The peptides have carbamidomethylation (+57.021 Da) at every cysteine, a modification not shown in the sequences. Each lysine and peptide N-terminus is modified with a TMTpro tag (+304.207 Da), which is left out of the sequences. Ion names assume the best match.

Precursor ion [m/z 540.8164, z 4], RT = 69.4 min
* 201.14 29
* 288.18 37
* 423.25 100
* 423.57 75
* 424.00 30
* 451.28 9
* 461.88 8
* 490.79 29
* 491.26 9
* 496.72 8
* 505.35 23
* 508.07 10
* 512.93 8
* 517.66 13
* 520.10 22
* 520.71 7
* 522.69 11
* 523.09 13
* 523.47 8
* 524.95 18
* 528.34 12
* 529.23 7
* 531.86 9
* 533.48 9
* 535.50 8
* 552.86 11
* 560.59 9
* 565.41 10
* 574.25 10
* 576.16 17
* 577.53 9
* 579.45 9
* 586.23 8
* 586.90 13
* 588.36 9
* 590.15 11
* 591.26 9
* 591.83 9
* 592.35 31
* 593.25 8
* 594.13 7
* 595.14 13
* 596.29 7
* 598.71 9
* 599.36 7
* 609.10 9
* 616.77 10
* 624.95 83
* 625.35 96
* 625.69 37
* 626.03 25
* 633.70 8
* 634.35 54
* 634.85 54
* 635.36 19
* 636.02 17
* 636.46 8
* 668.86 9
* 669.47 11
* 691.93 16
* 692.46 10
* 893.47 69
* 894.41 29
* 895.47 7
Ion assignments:
y2 288.18
y7++ 586.23
y8++ 634.35
y8+++ 423.25
y9++ 691.93
y9+++ 461.88
y11+++ 552.86
b2 505.35
b3 592.35
b5 893.47
b3-H2O 574.25
b11+++ or y8-H2O++ 625.35
b3 isotope 593.25
b5 isotope 894.41
Sequence: SISWDPVKVHDIR
Probability correct: 0.98
Modified residues: only the fixed ones
Chemical formula: C86[13C]14H160N22[15N]4O26
Monoisotopic mass: 2159.2348 Da
Precursor mass error: +0.8 ppm
Bond coverage: 6 of 12
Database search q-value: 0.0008
Residues whose order the peaks leave open: S1-I2, V7-D11, I12-R13

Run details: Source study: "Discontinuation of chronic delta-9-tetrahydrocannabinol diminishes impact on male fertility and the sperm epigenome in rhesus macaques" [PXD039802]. The analysed material came from Macaca mulatta. Sample details: run type: fraction series; material: seminal fluid; mixed conditions: pre-THC, moderate THC, heavy THC and post-discontinuation samples plus pooled reference. Enzymatic digestion was performed using trypsin. Instrument for these spectra: Orbitrap Fusion. The fragment scans are low resolution (about ±0.5 m/z).